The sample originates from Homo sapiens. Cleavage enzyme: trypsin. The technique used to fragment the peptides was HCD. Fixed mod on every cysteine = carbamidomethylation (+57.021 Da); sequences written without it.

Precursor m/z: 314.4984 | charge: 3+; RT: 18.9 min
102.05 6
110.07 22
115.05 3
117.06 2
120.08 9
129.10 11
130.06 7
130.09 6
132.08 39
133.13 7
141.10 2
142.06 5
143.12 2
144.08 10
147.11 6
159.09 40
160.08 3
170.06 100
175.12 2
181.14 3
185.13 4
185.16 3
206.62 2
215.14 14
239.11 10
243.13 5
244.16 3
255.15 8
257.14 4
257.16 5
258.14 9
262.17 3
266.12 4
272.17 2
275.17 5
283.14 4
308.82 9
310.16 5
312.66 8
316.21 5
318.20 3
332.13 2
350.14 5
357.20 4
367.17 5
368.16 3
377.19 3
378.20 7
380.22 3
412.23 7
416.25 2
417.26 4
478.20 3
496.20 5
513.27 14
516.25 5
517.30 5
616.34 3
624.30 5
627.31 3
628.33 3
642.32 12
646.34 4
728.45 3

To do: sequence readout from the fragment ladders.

The precursor appears at m/z 314.4984 with charge 3+; its neutral mass is 940.473 Da.

Here is the y series, read from the C-terminus and starting from water plus a proton (19.018):
y1 147.11: +128.09 = K
y2 275.17: +128.06 = Q
y3 412.23: +137.06 = H
y4 513.27: +101.04 = T
y5 642.32: +129.05 = E
Last y ion to whole peptide (MH+): 299.16 = a gap consistent with L/I + W

Partial sequence: <299.16>ETHQK.

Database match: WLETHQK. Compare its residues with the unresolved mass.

299.16 Da is WL, whose residues add up to 299.163.
Calculated mass 940.477 Da; observed 940.473 Da.

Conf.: firm
Fragment matches: 102.05 is Imm-E, 110.07 is Imm-H, 129.10 is y1-18, 130.09 is y1-17, 147.11 is y1, 159.09 is Imm-W, 206.62 is y3(2+), 258.14 is y2-17, 272.17 is a2, 275.17 is y2, 308.82 is p-17(3+), 312.66 is y5-18(2+), 367.17 is internal THQ, 378.20 is y6(2+), 412.23 is y3, 513.27 is y4, 624.30 is y5-18, 642.32 is y5